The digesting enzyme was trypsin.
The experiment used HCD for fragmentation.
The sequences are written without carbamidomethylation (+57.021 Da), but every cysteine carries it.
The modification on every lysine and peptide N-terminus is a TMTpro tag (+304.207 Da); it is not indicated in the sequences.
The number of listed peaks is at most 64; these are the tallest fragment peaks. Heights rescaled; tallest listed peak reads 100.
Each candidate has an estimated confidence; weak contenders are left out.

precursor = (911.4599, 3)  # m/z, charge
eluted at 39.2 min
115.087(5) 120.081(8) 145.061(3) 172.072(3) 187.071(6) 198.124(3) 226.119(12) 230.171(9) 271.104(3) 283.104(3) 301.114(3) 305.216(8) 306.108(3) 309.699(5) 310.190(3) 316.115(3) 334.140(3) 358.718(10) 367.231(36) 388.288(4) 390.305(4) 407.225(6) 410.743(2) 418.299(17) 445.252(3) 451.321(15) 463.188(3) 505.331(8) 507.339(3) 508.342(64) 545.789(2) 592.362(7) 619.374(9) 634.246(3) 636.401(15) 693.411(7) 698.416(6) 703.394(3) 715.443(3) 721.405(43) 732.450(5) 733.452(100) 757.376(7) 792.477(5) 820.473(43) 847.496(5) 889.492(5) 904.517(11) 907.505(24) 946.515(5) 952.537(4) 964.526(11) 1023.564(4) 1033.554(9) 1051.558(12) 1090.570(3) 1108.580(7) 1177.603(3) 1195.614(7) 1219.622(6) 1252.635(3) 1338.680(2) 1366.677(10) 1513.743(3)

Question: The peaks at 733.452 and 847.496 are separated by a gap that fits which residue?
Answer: The gap is 114.044, which matches asparagine (N), residue mass 114.043.

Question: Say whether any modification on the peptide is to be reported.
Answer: Negative.

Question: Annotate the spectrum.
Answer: 733.452: y4+, 508.342: y2+, 721.405: b4+, 820.473: b5+, 367.231: y4++, 907.505: b6+, 418.299: b1+, 451.321: y1+, 636.401: y3+, 226.119: int(PQ), 1051.558: b8+, 964.526: b7+, 904.517: y6+, 1366.677: b12+, 358.718: y4-NH3++, 619.374: y3-NH3+, 1033.554: y7+, 120.081: immonium F, 505.331: b2+, 305.216: intact tag, 693.411: a4+, 1108.580: b9+, 1195.614: b10+, 592.362: b3+, 1219.622: y9+, 187.071: int(GE), 792.477: a5+, 847.496: y5+, 889.492: b6-H2O+, 946.515: b7-H2O+, 1023.564: a8+, 390.305: a1+, 715.443: y4-H2O+, 1090.570: b9-H2O+, 198.124: int(PQ-CO), 310.190: y3-NH3++, 283.104: int(EGN-H2O), 1252.635: b11+, 334.140: int(FGE), 1513.743: b13+, 703.394: b4-H2O+, 316.115: int(GEE), 145.061: int(SG), 1177.603: b10-H2O+, 172.072: int(GN), 301.114: int(EGN), 1338.680: a12+

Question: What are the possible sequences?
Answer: LSSEVSGSGSGNFGEEGNPQGK
Confidence in the match: near certain, 99%

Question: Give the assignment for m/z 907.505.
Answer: Ion: b6+. m/z: 907.505. Corresponds to the first 6 residues (LSSEVS), charge 1+.

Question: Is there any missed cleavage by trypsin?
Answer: Missed sites: 0.

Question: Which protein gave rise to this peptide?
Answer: Insulin receptor substrate 4 (IRS4, O14654), residues 456 to 477.

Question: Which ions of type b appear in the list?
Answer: b1, b2, b3, b4, b5, b6, b7, b8, b9, b10, b11, b12 and b13.